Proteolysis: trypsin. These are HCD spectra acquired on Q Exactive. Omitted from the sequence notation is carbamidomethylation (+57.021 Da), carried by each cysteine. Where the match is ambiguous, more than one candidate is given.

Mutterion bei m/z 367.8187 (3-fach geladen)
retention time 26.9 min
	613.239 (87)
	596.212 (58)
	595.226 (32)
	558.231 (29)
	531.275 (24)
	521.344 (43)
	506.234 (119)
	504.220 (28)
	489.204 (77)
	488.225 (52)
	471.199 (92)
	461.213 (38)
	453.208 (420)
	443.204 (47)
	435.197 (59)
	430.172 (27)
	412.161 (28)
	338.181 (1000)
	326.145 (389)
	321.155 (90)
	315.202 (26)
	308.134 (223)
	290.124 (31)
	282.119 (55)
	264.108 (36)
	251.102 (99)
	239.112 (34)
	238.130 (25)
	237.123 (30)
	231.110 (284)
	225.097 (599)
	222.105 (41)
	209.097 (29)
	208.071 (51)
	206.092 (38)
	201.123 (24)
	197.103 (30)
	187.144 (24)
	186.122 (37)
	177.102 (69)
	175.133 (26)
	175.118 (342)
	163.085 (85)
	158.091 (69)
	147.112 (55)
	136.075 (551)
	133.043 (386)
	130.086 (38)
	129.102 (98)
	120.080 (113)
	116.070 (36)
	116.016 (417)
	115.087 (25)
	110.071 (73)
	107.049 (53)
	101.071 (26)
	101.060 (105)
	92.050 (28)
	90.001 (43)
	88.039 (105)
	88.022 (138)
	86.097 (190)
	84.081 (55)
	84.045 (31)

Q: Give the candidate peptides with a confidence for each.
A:
  SHTYCDYR [99%]

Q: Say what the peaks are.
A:
175.118 → y1
338.181 → y2
453.208 → y3
613.239 → y4
225.097 → b2
326.145 → b3
489.204 → b4
158.091 → y1-NH3
321.155 → y2-NH3
435.197 → y3-H2O
595.226 → y4-H2O
596.212 → y4-NH3
430.172 → y6-H2O 2+
308.134 → b3-H2O
471.199 → b4-H2O
197.103 → a2
461.213 → a4
239.112 → HT internal
88.039 → imm(D)
110.071 → imm(H)
133.043 → imm(C(cam))
136.075 → imm(Y)

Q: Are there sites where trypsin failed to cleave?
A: No site was missed.

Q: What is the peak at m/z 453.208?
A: The peak at m/z 453.208 is y3: the last 3 residues (DYR), charge 1+.